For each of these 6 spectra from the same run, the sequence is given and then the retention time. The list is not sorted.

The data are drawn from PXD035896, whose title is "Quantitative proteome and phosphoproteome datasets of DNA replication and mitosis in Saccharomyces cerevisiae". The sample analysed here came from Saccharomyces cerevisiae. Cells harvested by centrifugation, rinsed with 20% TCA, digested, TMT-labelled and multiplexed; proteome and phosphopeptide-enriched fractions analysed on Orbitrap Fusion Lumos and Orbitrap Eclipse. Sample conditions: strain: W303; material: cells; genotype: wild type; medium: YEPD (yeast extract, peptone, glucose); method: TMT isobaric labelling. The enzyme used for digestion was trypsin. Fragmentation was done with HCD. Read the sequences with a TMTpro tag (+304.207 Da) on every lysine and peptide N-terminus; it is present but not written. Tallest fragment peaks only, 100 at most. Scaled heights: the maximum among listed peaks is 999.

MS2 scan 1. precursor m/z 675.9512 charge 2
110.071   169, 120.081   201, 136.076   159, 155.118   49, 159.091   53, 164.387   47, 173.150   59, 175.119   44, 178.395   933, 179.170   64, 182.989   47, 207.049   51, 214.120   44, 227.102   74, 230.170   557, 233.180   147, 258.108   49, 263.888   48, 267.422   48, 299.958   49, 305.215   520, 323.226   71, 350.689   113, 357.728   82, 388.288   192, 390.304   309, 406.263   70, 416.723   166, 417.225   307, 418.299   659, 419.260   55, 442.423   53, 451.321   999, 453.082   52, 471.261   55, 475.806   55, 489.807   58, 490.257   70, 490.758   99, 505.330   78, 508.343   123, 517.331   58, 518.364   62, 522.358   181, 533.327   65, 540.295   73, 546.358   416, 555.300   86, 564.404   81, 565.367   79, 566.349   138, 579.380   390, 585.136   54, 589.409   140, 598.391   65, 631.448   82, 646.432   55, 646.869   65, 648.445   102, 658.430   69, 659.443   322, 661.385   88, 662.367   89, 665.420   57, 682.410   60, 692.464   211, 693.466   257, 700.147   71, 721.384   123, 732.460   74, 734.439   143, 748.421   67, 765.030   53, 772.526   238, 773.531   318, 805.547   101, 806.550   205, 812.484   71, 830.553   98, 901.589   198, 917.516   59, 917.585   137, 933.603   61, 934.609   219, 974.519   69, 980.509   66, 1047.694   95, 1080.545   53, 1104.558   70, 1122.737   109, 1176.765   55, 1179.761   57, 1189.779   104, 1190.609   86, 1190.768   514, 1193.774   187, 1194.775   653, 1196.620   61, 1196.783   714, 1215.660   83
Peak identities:
305.215: cleaved tag
390.304: a1
418.299: b1
451.321: y1
505.330: y2-NH3
518.364: a2
522.358: y2
546.358: b2
579.380: y3
631.448: a3
659.443: b3
692.464: y4
772.526: b4
805.547: y5
933.603: y6
Likeliest peptide: LQLLGAK - firm
Retention time: 40.5 min

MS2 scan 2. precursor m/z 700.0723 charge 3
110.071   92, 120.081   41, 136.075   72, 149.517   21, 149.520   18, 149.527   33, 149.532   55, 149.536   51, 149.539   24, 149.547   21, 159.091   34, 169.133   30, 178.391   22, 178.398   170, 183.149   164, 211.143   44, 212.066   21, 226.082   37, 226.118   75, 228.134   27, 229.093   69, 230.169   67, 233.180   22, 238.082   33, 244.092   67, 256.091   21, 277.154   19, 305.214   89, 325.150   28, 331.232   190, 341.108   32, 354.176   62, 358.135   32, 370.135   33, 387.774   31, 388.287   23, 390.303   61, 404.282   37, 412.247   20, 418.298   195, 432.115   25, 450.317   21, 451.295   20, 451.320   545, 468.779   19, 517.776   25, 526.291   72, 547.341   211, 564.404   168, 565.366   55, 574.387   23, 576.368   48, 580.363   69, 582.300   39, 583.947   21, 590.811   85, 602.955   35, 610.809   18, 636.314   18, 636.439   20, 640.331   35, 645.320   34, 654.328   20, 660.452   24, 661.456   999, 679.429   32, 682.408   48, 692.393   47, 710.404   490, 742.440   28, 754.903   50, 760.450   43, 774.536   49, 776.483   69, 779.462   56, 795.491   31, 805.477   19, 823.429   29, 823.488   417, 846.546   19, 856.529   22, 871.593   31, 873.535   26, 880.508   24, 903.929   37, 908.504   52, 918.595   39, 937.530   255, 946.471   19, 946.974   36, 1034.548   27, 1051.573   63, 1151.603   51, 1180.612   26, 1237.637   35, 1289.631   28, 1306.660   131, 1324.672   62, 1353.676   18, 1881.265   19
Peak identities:
136.075: Y immonium
183.149: int. LP-CO
211.143: int. LP
226.082: int. NE-H2O
228.134: int. LN
229.093: int. NN
244.092: int. NE
277.154: int. YL
305.214: cleaved tag
331.232: y3++
358.135: int. NNE
387.774: y4++
390.303: a1
418.298: b1
451.320: y1
547.341: b2
564.404: y2
661.456: y3
682.408: a3
692.393: b3-H2O
710.404: b3
774.536: y4
795.491: a4
805.477: b4-H2O
823.488: b4
918.595: y6
937.530: b5
1034.548: b6-NH3
1051.573: b6
1180.612: b7
1237.637: b8
1306.660: b9-H2O
1324.672: b9
Likeliest peptide: IEYLNNEGSLPIK - firm
Retention time: 50.0 min

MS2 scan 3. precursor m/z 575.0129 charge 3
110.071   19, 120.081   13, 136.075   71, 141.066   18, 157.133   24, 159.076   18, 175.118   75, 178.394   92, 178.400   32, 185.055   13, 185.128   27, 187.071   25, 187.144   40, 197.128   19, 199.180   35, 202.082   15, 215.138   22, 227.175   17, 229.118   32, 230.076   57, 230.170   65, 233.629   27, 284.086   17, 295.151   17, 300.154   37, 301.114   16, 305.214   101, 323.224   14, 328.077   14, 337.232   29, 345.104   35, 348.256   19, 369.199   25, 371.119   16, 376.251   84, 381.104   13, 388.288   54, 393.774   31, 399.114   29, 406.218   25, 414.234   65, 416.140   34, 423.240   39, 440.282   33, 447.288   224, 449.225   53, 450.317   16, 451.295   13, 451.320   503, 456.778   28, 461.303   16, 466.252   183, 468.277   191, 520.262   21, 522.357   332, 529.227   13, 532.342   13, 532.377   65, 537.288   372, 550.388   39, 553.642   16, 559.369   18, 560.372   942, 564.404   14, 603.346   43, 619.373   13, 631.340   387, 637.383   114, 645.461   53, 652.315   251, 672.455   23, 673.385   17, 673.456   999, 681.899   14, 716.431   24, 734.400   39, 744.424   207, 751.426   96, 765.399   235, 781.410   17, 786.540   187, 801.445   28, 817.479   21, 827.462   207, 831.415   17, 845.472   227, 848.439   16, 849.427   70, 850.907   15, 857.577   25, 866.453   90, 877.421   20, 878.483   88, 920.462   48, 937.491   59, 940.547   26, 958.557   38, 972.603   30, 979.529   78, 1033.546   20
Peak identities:
157.133: int. AL-CO
159.076: int. AD-CO
185.128: int. AL
187.071: int. AD
199.180: int. LI-CO
202.082: int. DN-CO
227.175: int. LI
230.076: int. DN
300.154: int. LAD
301.114: int. ADN
305.214: cleaved tag
345.104: int. DND
348.256: a1
376.251: b1
416.140: int. ADND
447.288: b2
451.320: y1
522.357: y2
532.377: a3
560.372: b3
619.373: y3-H2O
637.383: y3
645.461: a4
673.456: b4
734.400: y4-NH3
751.426: y4
786.540: b5
848.439: y5-H2O
849.427: y5-NH3
857.577: b6
866.453: y5
920.462: y6-NH3
937.491: y6
972.603: b7
1033.546: y7-NH3
Likeliest peptide: AALILADNDAK - firm
Retention time: 35.1 min

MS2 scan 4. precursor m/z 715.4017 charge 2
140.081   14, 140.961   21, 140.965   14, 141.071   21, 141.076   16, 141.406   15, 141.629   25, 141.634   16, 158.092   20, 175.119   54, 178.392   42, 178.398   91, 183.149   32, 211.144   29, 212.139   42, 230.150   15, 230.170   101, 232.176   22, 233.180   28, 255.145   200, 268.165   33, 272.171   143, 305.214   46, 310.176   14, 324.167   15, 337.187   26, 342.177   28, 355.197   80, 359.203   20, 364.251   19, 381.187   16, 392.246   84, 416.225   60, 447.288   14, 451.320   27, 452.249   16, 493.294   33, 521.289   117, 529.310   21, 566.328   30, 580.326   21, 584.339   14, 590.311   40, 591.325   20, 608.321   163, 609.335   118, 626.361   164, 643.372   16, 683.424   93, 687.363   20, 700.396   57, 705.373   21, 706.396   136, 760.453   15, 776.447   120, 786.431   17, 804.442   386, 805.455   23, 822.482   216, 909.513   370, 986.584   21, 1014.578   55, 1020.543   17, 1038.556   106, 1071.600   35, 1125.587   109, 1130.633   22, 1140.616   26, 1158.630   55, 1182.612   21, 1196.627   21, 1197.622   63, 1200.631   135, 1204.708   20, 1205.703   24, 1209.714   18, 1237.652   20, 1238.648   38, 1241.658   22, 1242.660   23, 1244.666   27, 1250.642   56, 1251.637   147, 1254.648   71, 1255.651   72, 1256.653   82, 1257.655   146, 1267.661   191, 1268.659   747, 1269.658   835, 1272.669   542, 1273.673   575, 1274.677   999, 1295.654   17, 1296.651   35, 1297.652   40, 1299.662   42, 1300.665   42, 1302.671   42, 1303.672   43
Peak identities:
158.092: y1-NH3
175.119: y1
255.145: y2-NH3
268.165: int. PLG
272.171: y2
305.214: cleaved tag
342.177: y3-NH3
355.197: int. PLGS
359.203: y3
364.251: a1
392.246: b1
416.225: y4
452.249: int. PLGSP
493.294: a2
521.289: b2
529.310: y5
580.326: a3
590.311: b3-H2O
608.321: b3
609.335: y6-NH3
626.361: y6
687.363: b4-H2O
705.373: b4
706.396: precursor-H2O++
776.447: a5
786.431: b5-H2O
804.442: b5
805.455: y8-NH3
822.482: y8
909.513: y9
986.584: a7
1014.578: b7
1020.543: y10-H2O
1038.556: y10
1071.600: b8
1130.633: a9
1140.616: b9-H2O
1158.630: b9
Likeliest peptide: SESPVPLGSPR - firm
Retention time: 12.7 min

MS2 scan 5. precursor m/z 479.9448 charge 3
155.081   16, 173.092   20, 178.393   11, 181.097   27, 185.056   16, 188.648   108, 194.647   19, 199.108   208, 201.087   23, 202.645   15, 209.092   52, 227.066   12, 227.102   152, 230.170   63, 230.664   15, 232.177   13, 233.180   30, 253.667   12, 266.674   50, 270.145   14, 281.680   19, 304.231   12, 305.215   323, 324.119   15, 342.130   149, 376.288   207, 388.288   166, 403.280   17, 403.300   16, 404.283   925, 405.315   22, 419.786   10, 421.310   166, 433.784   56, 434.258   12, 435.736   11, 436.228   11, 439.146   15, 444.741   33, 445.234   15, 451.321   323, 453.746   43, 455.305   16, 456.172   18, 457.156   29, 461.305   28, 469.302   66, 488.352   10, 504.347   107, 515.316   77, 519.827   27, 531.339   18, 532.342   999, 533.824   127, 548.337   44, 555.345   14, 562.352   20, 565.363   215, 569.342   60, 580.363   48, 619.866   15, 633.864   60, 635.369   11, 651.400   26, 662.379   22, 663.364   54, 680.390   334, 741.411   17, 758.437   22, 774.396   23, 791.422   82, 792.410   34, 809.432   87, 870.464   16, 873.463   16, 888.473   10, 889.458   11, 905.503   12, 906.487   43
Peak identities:
199.108: int. PE-CO
209.092: int. PE-H2O
227.102: int. PE
305.215: cleaved tag
324.119: int. PED-H2O
342.130: int. PED
376.288: a1
404.283: b1
444.741: y5-H2O++
445.234: y5-NH3++
451.321: y1
453.746: y5++
456.172: int. PEDN
504.347: a2
515.316: b2-NH3
532.342: b2
548.337: y2-NH3
565.363: y2
662.379: y3-H2O
663.364: y3-NH3
680.390: y3
741.411: b4-NH3
758.437: b4
791.422: y4-H2O
792.410: y4-NH3
809.432: y4
873.463: b5
888.473: y5-H2O
889.458: y5-NH3
906.487: y5
Likeliest peptide: VQPEDNK - firm
Retention time: 7.4 min

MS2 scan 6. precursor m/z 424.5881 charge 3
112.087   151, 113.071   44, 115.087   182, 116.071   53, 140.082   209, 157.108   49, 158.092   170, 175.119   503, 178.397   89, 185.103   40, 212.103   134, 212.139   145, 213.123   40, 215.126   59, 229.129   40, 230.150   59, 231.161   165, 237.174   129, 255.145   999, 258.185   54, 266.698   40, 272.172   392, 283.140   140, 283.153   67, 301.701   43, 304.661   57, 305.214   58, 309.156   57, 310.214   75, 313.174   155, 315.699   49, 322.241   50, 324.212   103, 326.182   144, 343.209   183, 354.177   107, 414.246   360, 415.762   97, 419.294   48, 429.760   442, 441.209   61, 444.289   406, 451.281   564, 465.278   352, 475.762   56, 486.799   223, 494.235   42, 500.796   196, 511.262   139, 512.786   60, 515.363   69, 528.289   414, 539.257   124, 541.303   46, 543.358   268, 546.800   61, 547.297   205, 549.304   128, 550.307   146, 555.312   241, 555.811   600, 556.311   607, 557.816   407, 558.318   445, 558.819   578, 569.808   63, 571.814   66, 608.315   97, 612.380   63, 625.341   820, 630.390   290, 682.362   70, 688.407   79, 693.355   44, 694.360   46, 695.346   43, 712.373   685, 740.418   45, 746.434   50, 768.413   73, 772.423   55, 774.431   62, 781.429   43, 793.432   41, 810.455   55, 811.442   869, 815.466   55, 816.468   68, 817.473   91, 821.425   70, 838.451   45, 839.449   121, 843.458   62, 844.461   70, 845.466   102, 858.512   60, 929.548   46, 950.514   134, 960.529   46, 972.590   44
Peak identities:
112.087: R-NH3 immonium
157.108: y1-H2O
158.092: y1-NH3
175.119: y1
212.103: int. PN
231.161: b1++
255.145: y2-NH3
272.172: y2
283.140: int. PNA
304.661: y6-NH3++
305.214: cleaved tag
313.174: y6++
315.699: b3-NH3++
324.212: b3++
326.182: y3-NH3
343.209: y3
354.177: int. PNAA
414.246: y4
429.760: b5++
465.278: b6++
500.796: b7++
511.262: y5-NH3
528.289: y5
543.358: b2-NH3
608.315: y6-NH3
625.341: y6
630.390: b3-NH3
694.360: y7-H2O
695.346: y7-NH3
712.373: y7
793.432: y8-H2O
811.442: y8
858.512: b5
929.548: b6
Likeliest peptide: RVSPNAAPR - firm
Retention time: 4.7 min